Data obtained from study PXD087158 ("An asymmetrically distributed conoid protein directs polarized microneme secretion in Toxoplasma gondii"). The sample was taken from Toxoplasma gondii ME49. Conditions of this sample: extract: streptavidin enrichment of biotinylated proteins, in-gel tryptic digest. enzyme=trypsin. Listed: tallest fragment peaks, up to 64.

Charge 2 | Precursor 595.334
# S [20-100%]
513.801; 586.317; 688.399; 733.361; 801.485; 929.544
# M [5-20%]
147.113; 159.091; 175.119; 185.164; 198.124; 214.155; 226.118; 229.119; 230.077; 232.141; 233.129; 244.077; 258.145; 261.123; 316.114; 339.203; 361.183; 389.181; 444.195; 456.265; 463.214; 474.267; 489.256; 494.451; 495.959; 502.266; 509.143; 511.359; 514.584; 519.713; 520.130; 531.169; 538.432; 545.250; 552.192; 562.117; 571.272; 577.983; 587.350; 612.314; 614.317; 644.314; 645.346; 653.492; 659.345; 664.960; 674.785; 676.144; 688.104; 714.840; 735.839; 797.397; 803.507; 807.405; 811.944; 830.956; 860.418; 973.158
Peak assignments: {"y1": 175.12, "y2": 232.14, "y3": 361.18, "y4": 474.27, "y5": 587.35, "y6": 688.40, "y7": 801.49, "y8": 929.54, "y9++": 513.80, "b2": 261.12, "b3": 389.18, "b4": 502.27, "a2": 233.13, "int(PQ-CO)": 198.12, "int(PQ)": 226.12, "int(PQL)": 339.20}
Top candidate: YPQLTLLEGR (confident)
Modifications: none | Chemical formula: C54H88N14O16 | Matched intensity: 44% | Cleavages seen: 9 of 9 | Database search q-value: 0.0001 | Observed mass: 1188.653 Da | Order not fixed by the main ion series: none